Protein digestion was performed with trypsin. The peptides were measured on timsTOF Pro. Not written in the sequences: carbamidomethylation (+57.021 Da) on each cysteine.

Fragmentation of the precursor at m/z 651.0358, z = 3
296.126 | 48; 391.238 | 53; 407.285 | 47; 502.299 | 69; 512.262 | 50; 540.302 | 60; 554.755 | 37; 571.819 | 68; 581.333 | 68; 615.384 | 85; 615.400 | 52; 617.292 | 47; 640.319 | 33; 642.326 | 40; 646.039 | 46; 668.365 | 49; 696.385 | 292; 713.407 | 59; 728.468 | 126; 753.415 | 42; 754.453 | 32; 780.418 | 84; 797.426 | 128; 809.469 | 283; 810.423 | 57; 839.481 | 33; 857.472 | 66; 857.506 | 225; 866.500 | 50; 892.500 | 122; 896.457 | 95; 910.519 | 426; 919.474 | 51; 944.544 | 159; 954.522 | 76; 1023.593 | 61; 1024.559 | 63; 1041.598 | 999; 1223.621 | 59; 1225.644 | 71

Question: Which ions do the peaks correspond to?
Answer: 502.299 (y4), 615.384 (y5 +L), 728.468 (y6 +L), 857.506 (y7 +E), 944.544 (y8 +S), 1041.598 (y9 +P), 696.385 (b6), 809.469 (b7 +L), 910.519 (b8 +T), 1023.593 (y9-H2O), 1024.559 (y9-NH3), 892.500 (b8-H2O), 512.262 (int. LHFN), 540.302 (int. PSELL), 668.365 (int. PSELLQ)

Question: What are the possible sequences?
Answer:
#1 IALHFNLTPSELLQLNK, 99%

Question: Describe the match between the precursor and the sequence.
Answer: m/z (calc) = 651.0386; error = -4.2 ppm.

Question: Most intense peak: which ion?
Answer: The ion observed at m/z 1041.598 is y9. It represents the last 9 residues (PSELLQLNK), charge 1+.

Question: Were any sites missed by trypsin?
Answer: None.